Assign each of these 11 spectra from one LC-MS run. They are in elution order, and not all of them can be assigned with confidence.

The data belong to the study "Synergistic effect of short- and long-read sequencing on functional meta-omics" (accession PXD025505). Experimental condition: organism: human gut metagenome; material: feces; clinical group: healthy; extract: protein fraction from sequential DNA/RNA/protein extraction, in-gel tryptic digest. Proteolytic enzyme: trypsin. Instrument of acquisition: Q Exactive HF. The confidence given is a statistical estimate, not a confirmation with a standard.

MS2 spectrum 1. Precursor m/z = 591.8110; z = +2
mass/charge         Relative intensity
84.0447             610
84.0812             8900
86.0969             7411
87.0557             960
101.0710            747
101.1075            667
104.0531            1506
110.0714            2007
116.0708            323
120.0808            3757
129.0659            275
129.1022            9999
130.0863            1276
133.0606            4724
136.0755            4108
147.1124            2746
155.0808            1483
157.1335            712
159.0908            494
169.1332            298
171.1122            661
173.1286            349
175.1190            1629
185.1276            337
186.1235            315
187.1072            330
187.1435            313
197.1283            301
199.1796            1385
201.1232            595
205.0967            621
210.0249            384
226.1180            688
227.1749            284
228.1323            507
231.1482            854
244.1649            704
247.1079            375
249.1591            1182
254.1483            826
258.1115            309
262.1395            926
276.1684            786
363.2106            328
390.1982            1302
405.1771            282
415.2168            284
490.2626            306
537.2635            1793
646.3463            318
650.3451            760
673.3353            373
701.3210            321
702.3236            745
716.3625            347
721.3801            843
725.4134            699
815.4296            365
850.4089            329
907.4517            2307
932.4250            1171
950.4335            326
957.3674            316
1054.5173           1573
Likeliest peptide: KFGE(me)GIFGADK
Reliability: 60%
Fragment assignments: immonium K-NH3 84.08, immonium L/I 86.10, a(1) 101.11, immonium F 120.08, y(1)-H2O 129.10, y(1)-NH3 130.09, y(1) 147.11, y(2) 262.14, b(2) 276.17, y(4) 390.20, int FGE(me)G 405.18, y(5) 537.26, b(6) 646.35, y(6) 650.35, y(9) 907.45, y(10) 1054.52

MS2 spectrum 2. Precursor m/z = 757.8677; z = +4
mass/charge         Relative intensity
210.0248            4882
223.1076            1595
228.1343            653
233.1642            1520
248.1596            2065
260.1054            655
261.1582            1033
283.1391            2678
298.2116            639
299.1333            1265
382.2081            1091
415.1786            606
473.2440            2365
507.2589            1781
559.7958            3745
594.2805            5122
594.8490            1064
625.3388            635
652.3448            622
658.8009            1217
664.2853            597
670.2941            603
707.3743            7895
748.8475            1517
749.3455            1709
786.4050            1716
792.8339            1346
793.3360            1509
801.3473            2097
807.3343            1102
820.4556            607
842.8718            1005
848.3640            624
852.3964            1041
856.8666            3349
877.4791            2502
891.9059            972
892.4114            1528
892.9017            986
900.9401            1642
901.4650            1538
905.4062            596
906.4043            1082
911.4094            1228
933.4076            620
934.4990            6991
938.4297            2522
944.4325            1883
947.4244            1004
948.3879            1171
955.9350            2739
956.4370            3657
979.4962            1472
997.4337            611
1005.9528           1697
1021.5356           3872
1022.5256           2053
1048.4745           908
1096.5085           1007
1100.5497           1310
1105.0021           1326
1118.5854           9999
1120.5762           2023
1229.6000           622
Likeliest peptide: VVVC(cam)QEHSC(cam)KPGQVC(pam)QPSGGILSC(cam)VTK
Reliability: 65%
Fragment assignments: int QV 228.13, y(2) 248.16, int VC(cam) 260.11, int PGQ 283.14, b(3) 298.21, int PSGG 299.13, int PGQV 382.21, y(4) 507.26, y(11) 2+ 559.80, y(6) 707.37, y(7) 820.46, b(7) 852.40, y(8) 877.48, b(15) 2+ 891.91, b(15) 2+ M+1 892.41, y(9) 934.50, b(16)-NH3 2+ 947.42, b(16) 2+ 955.94, b(16) 2+ M+1 956.44, y(10) 1021.54, b(20) 2+ 1105.00, y(11) 1118.59

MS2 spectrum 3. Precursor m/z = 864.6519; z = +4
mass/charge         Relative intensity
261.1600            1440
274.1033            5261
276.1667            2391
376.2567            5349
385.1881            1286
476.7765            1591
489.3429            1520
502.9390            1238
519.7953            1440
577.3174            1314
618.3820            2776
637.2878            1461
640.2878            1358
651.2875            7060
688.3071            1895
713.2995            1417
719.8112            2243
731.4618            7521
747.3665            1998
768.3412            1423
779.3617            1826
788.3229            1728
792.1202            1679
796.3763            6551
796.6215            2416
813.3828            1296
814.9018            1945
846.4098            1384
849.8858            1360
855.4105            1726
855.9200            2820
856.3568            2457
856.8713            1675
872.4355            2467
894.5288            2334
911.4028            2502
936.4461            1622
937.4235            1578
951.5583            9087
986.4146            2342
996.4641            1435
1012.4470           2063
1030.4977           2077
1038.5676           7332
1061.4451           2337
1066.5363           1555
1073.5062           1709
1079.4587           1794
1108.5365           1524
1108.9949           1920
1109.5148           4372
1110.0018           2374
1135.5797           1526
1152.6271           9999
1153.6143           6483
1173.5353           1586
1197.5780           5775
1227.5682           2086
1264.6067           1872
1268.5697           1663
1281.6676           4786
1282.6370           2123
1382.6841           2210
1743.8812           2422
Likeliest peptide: TGDPNM(ox)GDSAVPTHWEPYTTENSGYLEITKK at M+1
Reliability: 85%
Molecular formula: C150H224N38O54S
Bond coverage: 14 of 30
Order not fixed by the main ion series: T1-D3, P4-S9, A10-V11, P12-E16, P17-Y18, T29-K31
Fragment assignments: b(3) 274.10, y(3) 376.26, y(4) 489.34, y(9) 2+ 519.80, y(5) 618.38, int PTHWE 651.29, y(6) 731.46, y(14)-H2O 2+ 814.90, b(16) 2+ 856.36, y(15) 2+ 872.44, y(7) 894.53, y(8) 951.56, b(18) 2+ 986.41, y(9) 1038.57, y(10) 1152.63, y(20) 2+ 1197.58, y(11) 1281.67, y(22) 2+ 1282.64, y(15) 1743.88

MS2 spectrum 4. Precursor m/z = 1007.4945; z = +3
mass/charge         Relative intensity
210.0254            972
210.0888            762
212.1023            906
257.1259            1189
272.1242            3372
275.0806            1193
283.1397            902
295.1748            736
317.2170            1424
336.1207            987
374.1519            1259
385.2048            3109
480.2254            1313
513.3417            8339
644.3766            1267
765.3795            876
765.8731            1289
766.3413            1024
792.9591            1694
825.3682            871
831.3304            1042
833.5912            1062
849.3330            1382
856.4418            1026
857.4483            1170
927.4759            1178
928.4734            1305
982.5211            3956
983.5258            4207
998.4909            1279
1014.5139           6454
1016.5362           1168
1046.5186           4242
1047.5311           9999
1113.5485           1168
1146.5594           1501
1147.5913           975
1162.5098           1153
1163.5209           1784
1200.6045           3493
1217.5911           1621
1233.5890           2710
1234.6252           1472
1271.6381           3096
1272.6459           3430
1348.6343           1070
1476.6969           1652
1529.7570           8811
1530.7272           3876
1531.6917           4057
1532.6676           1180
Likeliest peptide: GQAETVGDN(deam)YDKIEQVASVSANNDPVIGK at M+1
Reliability: 45%
Lower-ranked matches: GQAETVGDNYDKIEQVASVSANNDPVIGK at M+2 (prob. 25%); GQAETVGDNYDKIEQ(deam)VASVSANNDPVIGK at M+1 (prob. 15%)
Either deamidation, or the instrument picked a heavier isotope.
Fragment assignments for the first candidate: b(3) 257.13, int VGD 272.12, y(3) 317.22, y(5) 513.34, b(15) 2+ 825.37, y(8) 856.44, y(8) M+1 857.45, y(9) 927.48, y(9) M+1 928.47, y(19)-H2O 2+ 983.53, y(10) 1014.51, y(12) 1200.60, y(23) 2+ 1217.59, y(13) 1271.64, y(13) M+1 1272.65

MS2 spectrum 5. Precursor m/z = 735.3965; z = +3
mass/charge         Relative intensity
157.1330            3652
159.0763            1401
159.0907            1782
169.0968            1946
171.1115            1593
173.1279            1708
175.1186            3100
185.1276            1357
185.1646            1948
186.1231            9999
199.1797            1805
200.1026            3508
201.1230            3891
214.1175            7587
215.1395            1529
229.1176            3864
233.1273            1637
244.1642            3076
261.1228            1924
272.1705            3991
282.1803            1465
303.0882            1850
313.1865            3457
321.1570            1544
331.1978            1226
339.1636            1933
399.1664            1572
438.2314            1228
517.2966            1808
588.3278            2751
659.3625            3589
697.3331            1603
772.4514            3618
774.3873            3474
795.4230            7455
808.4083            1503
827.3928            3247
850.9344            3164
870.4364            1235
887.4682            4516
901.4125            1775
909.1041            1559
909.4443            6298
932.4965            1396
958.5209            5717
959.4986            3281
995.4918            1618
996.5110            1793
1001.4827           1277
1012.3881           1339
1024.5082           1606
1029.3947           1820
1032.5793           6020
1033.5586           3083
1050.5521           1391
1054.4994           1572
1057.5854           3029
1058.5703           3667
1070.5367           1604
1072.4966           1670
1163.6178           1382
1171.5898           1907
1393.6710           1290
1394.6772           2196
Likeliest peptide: NALC(cam)VHLTYVPYLAAAGELK at M+1
Reliability: 90%
Molecular formula: C101H159N25O28S
Bond coverage: 8 of 19
Order not fixed by the main ion series: N1-L7, P11-Y12, A16-K20
Fragment assignments: b(6)-H2O 2+ 339.16, y(5) 517.30, y(6) 588.33, y(7) 659.36, y(8) 772.45, b(7) 808.41, b(16)-H2O 2+ 870.44, b(8) 909.44, y(10) 1032.58, b(9)-H2O 1054.50, b(9) 1072.50, b(10) 1171.59

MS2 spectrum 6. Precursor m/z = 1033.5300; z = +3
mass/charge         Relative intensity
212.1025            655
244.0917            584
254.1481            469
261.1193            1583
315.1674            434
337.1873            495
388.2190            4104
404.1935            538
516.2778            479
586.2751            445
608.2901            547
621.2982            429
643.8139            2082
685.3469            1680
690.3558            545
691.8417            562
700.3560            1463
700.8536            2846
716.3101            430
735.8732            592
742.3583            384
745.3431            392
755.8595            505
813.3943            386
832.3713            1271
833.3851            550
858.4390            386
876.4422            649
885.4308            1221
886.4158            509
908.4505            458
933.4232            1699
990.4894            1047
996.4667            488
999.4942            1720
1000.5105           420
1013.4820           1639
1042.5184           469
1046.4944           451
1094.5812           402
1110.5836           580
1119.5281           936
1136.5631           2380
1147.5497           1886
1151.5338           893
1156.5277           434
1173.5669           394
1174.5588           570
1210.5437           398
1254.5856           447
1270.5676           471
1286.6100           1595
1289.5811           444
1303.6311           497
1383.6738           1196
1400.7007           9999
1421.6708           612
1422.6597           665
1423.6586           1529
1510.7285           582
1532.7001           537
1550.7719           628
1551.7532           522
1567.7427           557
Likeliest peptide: LEQSQVTNVTDALAGAVPGVTLTSNDGAPGSK at M+1
Reliability: 90%
Molecular formula: C130H217N37O50
Bond coverage: 13 of 31
Order not fixed by the main ion series: L1-Q5, T7-V9, T10-A12, L13-V17, G19-V20, N25-D26, G27-A28, P29-K32
Fragment assignments: int DGA 244.09, int VPG 254.15, y(4) 388.22, y(6) 516.28, b(5) 586.28, y(14)-NH3 2+ 643.81, b(6) 685.35, y(15)-H2O 2+ 691.84, y(15) 2+ 700.85, y(8) 745.34, y(9) 832.37, y(10) 933.42, y(22)-H2O 2+ 990.49, b(9) 999.49, y(11) 1046.49, y(12) 1147.55, b(12) 1286.61, y(14) 1303.63, y(15)-NH3 1383.67, y(15) 1400.70, b(15)-NH3 1510.73

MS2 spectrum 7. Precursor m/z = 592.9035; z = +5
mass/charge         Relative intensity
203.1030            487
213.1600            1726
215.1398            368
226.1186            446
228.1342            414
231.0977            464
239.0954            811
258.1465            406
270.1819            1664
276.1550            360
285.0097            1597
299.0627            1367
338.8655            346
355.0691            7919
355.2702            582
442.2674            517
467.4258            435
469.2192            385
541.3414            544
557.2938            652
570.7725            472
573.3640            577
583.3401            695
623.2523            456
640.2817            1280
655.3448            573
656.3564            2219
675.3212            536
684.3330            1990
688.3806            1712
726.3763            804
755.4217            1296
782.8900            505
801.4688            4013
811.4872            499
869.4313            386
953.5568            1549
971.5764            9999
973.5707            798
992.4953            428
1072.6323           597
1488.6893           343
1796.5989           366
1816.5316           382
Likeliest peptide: VDKVDVVPQGWGNPVEVFEHALEHEK at M+3
Reliability: 80%
Lower-ranked matches: VDKVDVVPQGWGN(deam)PVEVFEHALEHEK at M+2 (prob. 5%)
Either deamidation, or the instrument picked a heavier isotope.
Fragment assignments for the first candidate: y(2)-H2O 258.15, y(2) 276.16, b(4) 442.27, b(5) 557.29, y(5) 655.34, b(6) 656.36, y(11)-H2O 2+ 675.32, y(11) 2+ 684.33, y(6) 726.38, b(7) 755.42, y(8) 992.50

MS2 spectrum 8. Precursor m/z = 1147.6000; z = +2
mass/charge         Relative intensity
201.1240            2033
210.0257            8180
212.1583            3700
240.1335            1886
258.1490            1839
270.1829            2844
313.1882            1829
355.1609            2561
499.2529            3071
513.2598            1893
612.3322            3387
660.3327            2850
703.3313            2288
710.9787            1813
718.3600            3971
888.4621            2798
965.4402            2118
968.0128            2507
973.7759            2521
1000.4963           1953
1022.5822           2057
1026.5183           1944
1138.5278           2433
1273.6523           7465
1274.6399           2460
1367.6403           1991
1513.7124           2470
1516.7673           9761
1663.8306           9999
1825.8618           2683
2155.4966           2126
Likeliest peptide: VSATGTIFGSVSNIQIAEELEK at M+1
Reliability: 90%
Molecular formula: C100H165N25O36
Bond coverage: 6 of 21
Order not fixed by the main ion series: V1-A3, G5-I7, G9-V11, S12-I16, A17-K22
Fragment assignments: b(3)-H2O 240.13, b(3) 258.15, b(6)-H2O 499.25, b(7)-H2O 612.33, y(6) 718.36, y(18) 2+ 968.01, y(11) 1273.65, y(14) 1516.77, y(15) 1663.83

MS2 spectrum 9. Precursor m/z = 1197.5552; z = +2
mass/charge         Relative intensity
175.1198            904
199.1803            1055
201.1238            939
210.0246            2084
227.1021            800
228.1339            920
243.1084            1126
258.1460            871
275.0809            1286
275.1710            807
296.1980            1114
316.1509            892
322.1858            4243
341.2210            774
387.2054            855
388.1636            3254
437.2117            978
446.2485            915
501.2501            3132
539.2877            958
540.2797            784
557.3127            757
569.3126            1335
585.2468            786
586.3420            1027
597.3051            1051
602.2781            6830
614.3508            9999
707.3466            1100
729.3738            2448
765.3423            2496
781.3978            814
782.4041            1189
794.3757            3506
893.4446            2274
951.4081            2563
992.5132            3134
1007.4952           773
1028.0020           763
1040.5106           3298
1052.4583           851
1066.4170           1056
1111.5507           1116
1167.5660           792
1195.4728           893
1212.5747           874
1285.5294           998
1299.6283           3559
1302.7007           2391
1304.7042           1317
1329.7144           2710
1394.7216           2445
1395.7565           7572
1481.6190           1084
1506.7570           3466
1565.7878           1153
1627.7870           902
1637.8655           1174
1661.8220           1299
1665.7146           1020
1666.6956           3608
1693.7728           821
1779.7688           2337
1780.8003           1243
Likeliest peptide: ILC(cam)NLIGQ(deam)WVEDGEYPNDEK at M+1
Reliability: 90%
Molecular formula: C105H157N25O37S
Bond coverage: 8 of 19
Order not fixed by the main ion series: I1-C3, G7-V10, E11-D12, G13-E14, P16-K20
Fragment assignments: a(2) 199.18, y(2)-H2O 258.15, int NLI 341.22, b(3) 387.21, int LC(cam)N 388.16, b(4) 501.25, y(5)-NH3 585.25, b(5)-NH3 597.31, y(5) 602.28, y(6) 765.34, y(8) 951.41, y(10) 1195.47, y(14) 1666.70, y(15) 1779.77

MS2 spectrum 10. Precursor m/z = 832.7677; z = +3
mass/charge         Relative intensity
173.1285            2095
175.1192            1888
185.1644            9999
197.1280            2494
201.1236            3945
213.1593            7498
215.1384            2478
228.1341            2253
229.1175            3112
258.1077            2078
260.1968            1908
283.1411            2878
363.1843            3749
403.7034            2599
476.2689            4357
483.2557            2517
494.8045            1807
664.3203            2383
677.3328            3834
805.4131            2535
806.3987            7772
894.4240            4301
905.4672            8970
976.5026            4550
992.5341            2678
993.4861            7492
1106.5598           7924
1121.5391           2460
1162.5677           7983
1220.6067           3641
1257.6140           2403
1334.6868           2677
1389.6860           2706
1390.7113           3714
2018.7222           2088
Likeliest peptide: IVTAEEHNVIGGLGEAVC(cam)AVLSEK at M+1
Reliability: 50%
Lower-ranked matches: VITAEEHNVIGGLGEAVC(cam)AVLSEK at M+1 (prob. 40%)
Different peptides fit this precursor.
Fragment assignments for the first candidate: a(2) 185.16, b(2) 213.16, int IGG 228.13, int GEA 258.11, y(3) 363.18, y(7) 2+ 403.70, y(4) 476.27, y(7) 806.40, b(8) 894.42, y(8) 905.47, y(9) 976.50, b(9) 993.49, b(10) 1106.56, y(11) 1162.57, b(12) 1220.61, y(14) 1389.69, b(14) 1390.71

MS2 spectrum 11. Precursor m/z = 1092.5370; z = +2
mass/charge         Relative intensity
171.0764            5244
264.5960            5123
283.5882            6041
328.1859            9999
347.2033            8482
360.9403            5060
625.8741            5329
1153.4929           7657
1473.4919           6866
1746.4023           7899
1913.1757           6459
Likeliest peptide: none found